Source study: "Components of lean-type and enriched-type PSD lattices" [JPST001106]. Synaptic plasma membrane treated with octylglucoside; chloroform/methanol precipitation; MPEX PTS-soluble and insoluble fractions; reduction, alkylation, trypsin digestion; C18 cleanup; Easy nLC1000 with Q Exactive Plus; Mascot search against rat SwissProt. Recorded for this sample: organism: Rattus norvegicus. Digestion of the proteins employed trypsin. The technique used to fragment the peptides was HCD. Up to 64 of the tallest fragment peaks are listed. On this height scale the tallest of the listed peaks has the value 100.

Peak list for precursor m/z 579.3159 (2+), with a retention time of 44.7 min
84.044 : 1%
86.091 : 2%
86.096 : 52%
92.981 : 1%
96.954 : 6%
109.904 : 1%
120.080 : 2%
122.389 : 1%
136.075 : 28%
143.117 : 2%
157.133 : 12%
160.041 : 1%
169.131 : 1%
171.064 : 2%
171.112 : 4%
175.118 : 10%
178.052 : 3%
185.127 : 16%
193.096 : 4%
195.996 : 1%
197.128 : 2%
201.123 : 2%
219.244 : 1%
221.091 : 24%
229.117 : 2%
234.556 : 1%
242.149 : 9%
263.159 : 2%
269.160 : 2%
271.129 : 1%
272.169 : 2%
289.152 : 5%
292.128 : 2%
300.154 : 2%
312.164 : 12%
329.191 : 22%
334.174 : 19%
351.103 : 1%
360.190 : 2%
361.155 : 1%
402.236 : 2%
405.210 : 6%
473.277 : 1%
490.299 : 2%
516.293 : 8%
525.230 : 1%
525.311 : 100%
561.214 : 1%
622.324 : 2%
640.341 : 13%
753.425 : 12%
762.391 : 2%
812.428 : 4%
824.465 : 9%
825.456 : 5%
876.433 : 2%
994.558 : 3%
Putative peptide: YGLALDPVPGR
ID confidence: 0.99
Lower-ranked matches: nothing close
Modifications: none | Theoretical neutral mass: 1156.6241 Da | Mass error: -5.9 ppm | Backbone bonds with an ion: 8 of 10 | Measured neutral mass: 1156.617 Da | Order taken from the database: P7-V8, P9-G10
Fragment assignments:
84.044 : 1% (unassigned)
86.091 : 2% (unassigned)
86.096 : 52% (imm(L/I))
92.981 : 1% (unassigned)
96.954 : 6% (unassigned)
109.904 : 1% (unassigned)
120.080 : 2% (unassigned)
122.389 : 1% (unassigned)
136.075 : 28% (imm(Y))
143.117 : 2% (internal-GL-CO)
157.133 : 12% (internal-LA-CO)
160.041 : 1% (unassigned)
169.131 : 1% (internal-PV-CO)
171.064 : 2% (unassigned)
171.112 : 4% (internal-GL)
175.118 : 10% (y1)
178.052 : 3% (unassigned)
185.127 : 16% (internal-LA)
193.096 : 4% (a2)
195.996 : 1% (unassigned)
197.128 : 2% (internal-PV)
201.123 : 2% (internal-LD-CO)
219.244 : 1% (unassigned)
221.091 : 24% (b2)
229.117 : 2% (internal-LD)
234.556 : 1% (unassigned)
242.149 : 9% (internal-GLA)
263.159 : 2% (y5++)
269.160 : 2% (unassigned)
271.129 : 1% (unassigned)
272.169 : 2% (unassigned)
289.152 : 5% (unassigned)
292.128 : 2% (unassigned)
300.154 : 2% (internal-ALD)
312.164 : 12% (y3-NH3)
329.191 : 22% (y3)
334.174 : 19% (b3)
351.103 : 1% (unassigned)
360.190 : 2% (unassigned)
361.155 : 1% (unassigned)
402.236 : 2% (unassigned)
405.210 : 6% (b4)
473.277 : 1% (unassigned)
490.299 : 2% (unassigned)
516.293 : 8% (unassigned)
525.230 : 1% (unassigned)
525.311 : 100% (y5)
561.214 : 1% (unassigned)
622.324 : 2% (y6-H2O)
640.341 : 13% (y6)
753.425 : 12% (y7)
762.391 : 2% (unassigned)
812.428 : 4% (unassigned)
824.465 : 9% (y8)
825.456 : 5% (unassigned)
876.433 : 2% (unassigned)
994.558 : 3% (y10)